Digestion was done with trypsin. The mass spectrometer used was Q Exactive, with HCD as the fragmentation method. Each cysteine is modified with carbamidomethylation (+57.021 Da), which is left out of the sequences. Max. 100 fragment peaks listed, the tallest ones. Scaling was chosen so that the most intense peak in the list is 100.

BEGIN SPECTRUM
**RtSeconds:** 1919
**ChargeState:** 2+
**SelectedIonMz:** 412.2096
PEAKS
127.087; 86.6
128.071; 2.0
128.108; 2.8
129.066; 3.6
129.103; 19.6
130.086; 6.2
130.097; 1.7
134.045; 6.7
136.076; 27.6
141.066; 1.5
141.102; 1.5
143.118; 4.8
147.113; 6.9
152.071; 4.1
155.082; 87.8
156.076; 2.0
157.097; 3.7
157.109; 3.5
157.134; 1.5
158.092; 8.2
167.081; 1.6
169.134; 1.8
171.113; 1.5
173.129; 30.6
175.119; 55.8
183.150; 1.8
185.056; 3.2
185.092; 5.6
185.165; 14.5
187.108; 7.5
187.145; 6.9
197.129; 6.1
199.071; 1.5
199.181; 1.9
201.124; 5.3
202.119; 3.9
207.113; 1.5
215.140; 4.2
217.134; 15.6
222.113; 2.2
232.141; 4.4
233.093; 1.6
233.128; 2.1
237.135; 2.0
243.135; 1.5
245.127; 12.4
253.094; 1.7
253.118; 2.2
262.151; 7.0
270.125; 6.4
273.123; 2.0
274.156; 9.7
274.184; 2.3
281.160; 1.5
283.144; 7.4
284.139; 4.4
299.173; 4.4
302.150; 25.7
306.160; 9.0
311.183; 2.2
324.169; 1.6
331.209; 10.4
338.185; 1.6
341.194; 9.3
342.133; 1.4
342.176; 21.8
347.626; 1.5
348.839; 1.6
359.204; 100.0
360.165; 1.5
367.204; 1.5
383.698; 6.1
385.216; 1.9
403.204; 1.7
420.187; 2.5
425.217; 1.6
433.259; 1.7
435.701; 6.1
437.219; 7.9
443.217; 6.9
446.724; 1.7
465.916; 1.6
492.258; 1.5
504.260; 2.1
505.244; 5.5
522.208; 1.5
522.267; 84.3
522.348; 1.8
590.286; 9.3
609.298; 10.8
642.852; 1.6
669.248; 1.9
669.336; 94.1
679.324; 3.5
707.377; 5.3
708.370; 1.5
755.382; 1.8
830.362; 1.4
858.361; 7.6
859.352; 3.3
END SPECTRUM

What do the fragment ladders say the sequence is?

Neutral precursor mass: 822.405 Da, from m/z 412.2096 at charge 2+.

Reading the y ions from the C-terminus, with water plus a proton (19.018) as the start:
y1 175.119: +156.101 = R
y2 262.151: +87.032 = S
y3 359.204: +97.053 = P
y4 522.267: +163.063 = Y
y5 669.336: +147.069 = F
End of the y ladder to MH+: 154.08 = a gap, perhaps G + P

b series, N-terminal end first, starting from the mass of a proton (1.007):
b2 155.082: +154.075 = a gap, perhaps G + P
b3 302.150: +147.068 = F

Combined: <gap 154.075>FYPSR. These steps give only the mass of each gap.

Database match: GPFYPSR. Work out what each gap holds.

The gap of 154.075 is GP, calculated 154.074.
Peptide mass: 822.402 Da (calculated).

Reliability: firm, 99%
Explained peaks:
ion	m/z
a2+	127.087
Y immonium	136.076
b2+	155.082
int. PS-CO	157.097
y1-H2O+	157.109
y1-NH3+	158.092
int. PS-H2O	167.081
y1+	175.119
int. PS	185.092
y2-NH3+	245.127
y2+	262.151
a3+	274.156
b3-H2O+	284.139
b3+	302.150
y3-H2O+	341.194
y3-NH3+	342.176
y3+	359.204
y6++	383.698
precursor-H2O++	403.204
y4-H2O+	504.260
y4-NH3+	505.244
y4+	522.267
y5+	669.336